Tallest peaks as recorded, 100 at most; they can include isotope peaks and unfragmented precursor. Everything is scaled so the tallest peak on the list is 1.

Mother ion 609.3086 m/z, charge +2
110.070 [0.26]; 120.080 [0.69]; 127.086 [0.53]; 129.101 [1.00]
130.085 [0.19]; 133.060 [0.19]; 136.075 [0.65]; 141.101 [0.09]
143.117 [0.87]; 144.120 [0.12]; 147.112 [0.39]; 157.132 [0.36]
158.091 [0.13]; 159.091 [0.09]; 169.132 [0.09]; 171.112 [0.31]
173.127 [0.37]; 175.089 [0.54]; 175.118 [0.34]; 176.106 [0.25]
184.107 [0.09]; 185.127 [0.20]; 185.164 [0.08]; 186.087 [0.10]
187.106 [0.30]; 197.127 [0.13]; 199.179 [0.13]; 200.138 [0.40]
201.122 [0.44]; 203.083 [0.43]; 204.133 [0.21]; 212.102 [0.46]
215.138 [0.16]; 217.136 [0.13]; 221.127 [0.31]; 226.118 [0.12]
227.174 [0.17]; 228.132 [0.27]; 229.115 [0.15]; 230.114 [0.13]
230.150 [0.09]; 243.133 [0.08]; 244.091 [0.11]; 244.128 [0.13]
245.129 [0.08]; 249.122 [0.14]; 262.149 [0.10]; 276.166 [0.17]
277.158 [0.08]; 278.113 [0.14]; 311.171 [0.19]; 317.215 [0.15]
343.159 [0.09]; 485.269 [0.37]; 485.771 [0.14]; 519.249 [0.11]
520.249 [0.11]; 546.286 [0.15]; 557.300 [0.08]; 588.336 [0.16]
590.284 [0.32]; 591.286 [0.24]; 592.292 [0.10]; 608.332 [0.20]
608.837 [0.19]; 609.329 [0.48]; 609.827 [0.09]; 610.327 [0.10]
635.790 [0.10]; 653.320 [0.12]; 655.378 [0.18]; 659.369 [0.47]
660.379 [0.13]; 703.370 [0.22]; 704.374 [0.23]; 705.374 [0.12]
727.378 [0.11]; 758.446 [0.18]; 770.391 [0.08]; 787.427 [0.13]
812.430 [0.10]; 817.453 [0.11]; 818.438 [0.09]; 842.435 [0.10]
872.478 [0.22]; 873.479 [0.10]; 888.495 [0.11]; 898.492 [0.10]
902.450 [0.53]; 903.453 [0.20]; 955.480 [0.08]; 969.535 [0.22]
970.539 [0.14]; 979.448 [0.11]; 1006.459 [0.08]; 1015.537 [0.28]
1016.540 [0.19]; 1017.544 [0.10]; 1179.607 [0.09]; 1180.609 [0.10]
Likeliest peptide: AMIDQINDAVK
ID confidence: 90%
Monoisotopic mass: 1216.6122 Da
Error: -7.8 ppm
Share of listed intensity explained: 23%
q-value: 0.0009
Precursor neutral mass: 1216.603 Da
Residues whose order the peaks leave open: A1-M2, N7-D8, A9-V10
Peak assignments:
129.101  y1-H2O+
130.085  y1-NH3+
147.112  y1+
175.089  a2+
203.083  b2+
317.215  y3+
546.286  y5+
659.369  y6+
770.391  y7-NH3+
787.427  y7+
902.450  y8+
903.453  y8+ 13C
1015.537  y9+
1016.540  y9+ 13C
1017.544  y9+ 13C2

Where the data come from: Sample details: organism: human gut metagenome; material: feces (ex vivo cultured gut microbiota). Proteins were proteolysed with trypsin. Mass spectrometer Orbitrap Exploris 480, fragmentation HCD.